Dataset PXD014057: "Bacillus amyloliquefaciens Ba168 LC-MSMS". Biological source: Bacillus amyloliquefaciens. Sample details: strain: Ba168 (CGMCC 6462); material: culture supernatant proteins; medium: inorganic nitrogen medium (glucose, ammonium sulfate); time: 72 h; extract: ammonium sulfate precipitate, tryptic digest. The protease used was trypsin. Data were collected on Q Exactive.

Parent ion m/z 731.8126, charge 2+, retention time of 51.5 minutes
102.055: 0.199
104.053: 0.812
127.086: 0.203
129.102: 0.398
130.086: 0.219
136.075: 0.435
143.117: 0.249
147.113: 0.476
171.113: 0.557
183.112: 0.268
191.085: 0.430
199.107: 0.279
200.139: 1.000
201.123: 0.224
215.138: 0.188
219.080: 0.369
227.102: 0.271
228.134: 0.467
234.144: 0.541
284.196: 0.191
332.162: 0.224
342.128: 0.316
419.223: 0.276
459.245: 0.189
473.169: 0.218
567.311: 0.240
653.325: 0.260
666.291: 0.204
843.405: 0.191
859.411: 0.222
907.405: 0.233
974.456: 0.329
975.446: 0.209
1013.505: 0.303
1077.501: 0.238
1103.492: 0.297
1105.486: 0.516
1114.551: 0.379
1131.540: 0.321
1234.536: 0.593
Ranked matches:
1) MPEDMYEGYISK (prob. 0.99)
PTMs: none; Calculated monoisotopic mass: 1461.6156 Da; Precursor mass error: -3.4 ppm; Explained intensity: 40%; Bonds covered: 8 of 11; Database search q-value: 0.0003; From protein: NAD(P)H-dependent oxidoreductase (PV946_19565, A0AAP3YIR8); Neutral mass: 1461.611 Da; Residues the ladder does not order: Y6-E7, G8-I10
Assignments: {"102.055": "immonium E", "104.053": "immonium M", "129.102": "y1-H2O", "130.086": "y1-NH3", "136.075": "immonium Y", "147.113": "y1", "234.144": "y2", "342.128": "int PED", "473.169": "b4", "567.311": "y5", "666.291": "y11++", "859.411": "y7", "1105.486": "y9", "1234.536": "y10"}
Probably co-isolated: NLMESSFYASGQK/2 at m/z 731.34, with b2 228.134, y4 419.223, y6 653.325, y9 974.456, y10 1103.492